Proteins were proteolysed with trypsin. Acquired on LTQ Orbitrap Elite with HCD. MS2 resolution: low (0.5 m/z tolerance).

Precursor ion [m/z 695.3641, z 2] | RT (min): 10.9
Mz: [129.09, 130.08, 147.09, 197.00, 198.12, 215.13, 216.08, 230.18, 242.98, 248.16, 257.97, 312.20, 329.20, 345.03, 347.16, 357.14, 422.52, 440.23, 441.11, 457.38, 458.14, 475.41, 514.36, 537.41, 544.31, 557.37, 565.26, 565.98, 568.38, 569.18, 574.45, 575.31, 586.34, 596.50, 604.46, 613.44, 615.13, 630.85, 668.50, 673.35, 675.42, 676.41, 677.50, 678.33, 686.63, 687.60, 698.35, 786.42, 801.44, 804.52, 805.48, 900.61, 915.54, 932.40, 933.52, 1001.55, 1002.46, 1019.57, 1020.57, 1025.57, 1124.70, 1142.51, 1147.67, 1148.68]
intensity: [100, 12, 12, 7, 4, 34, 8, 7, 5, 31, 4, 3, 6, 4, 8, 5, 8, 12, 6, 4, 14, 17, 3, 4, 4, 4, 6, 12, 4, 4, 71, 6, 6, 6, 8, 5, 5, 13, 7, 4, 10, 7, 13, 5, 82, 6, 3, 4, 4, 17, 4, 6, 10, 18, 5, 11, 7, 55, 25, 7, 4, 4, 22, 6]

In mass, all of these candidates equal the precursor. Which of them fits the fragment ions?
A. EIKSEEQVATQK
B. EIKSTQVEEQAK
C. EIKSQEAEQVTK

Answer: C
How many b and y ions does each candidate match? 9 for A, 14 for B and 18 for C.

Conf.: 99%
Peak identities: y1-H2O+ 129.09 | prec-H2O++ 686.63 | y10++ 574.45 | y9+ 1019.57 | a2+ 215.13 | y2+ 248.16 | y9+ isotope 1020.57 | y10+ 1147.67 | y8+ 932.40 | y7+ 804.52 | y4+ 475.41 | y11++ 630.85 | b4-H2O+ 440.23 | y1+ 147.09 | y9-H2O+ 1001.55 | y6+ 675.42 | b8+ 915.54 | y5+ 604.46 | y3+ 347.16 | b9-H2O+ 1025.57 | y2-H2O+ 230.18 | y10+ isotope 1148.68 | y8+ isotope 933.52 | y4-H2O+ 457.38 | y7+ isotope 805.48 | b5-H2O+ 568.38 | b10+ 1142.51 | b10-H2O+ 1124.70 | b6-NH3+ 698.35